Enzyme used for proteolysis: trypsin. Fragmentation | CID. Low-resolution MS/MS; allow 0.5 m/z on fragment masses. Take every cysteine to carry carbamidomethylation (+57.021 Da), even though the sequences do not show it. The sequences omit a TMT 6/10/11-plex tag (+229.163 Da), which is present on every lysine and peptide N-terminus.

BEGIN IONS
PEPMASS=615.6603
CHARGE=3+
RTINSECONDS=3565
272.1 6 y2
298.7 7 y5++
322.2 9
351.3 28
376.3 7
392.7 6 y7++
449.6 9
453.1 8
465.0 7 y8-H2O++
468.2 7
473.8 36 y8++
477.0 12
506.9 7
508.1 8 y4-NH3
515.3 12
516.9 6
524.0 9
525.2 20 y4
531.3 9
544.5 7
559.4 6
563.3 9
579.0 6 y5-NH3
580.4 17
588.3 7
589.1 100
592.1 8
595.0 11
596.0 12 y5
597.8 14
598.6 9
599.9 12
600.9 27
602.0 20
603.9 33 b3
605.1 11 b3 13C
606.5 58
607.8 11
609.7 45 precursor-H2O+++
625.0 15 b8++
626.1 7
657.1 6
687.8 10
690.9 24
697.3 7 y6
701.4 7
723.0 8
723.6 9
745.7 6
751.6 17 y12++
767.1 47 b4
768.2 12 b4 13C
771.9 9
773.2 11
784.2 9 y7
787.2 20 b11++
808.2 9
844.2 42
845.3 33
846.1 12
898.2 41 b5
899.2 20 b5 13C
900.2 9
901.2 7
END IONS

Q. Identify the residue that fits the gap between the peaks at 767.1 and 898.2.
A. The distance between the peaks is 131.1, which fits the residue mass of methionine (M), 131.0.

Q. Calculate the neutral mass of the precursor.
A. The neutral mass is 1843.959 Da, from (m/z − 1.00728) × 3.

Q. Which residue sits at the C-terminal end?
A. R, arginine.

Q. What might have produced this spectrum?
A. LFNYMYSTAPRPR
Posterior probability: 0.99

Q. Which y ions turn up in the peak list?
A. y2, y4, y5, y6, y7, y8 and y12.

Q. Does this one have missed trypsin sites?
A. No missed sites.

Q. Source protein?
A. [Pyruvate dehydrogenase (acetyl-transferring)] kinase isozyme 1, mitochondrial (Pdk1, Q8BFP9), residues 329 to 341.

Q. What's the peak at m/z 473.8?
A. That's y8++ at m/z 473.8, in other words the last 8 residues (YSTAPRPR), charge 2+.